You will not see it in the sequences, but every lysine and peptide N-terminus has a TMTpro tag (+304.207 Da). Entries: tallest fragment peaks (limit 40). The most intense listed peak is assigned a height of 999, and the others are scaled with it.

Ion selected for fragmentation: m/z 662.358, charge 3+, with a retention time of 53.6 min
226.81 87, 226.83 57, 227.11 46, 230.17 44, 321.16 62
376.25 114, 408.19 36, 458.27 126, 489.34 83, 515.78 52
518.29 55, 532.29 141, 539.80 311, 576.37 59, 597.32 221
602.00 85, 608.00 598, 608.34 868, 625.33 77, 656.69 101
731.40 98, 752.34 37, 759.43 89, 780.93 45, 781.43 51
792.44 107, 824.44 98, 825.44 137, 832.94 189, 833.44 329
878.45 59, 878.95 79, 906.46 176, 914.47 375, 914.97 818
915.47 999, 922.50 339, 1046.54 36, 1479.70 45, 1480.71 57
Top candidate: AISSEDRPSLTVSRY [very strong, 99%]
Formula: C79[13C]7H142N22[15N]2O29
Matched intensity: 29%
Cleavages seen: 10 of 14
Organism: Bdellovibrio bacteriovorus
Measured neutral mass: 1984.052 Da
Order taken from the database: S4-E5, S9-L10, S13-Y15
Fragment ions:
y2-NH3	321.16
b1	376.25
y3-NH3	408.19
b2	489.34
b7(2+)	532.29
y9(2+)	539.80
b3	576.37
y10(2+)	597.32
y5	625.33
parent-NH3(3+)	656.69
b11(2+)	731.40
b12(2+)	780.93
b12(2+)+i	781.43
b5	792.44
y7	825.44
y8	922.50
b7-NH3	1046.54
y13-NH3	1479.70
y13-NH3+i	1480.71

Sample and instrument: The sample derives from Bdellovibrio bacteriovorus HD100. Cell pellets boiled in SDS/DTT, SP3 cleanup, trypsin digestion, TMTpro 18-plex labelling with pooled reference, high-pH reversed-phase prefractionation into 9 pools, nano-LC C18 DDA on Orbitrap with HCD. The sample: strain: HD100 and K-12 MG1655; material: cell pellet; genotype: wild type; medium: Ca/HEPES buffer. Digest: trypsin. Instrument used: Orbitrap Fusion Lumos.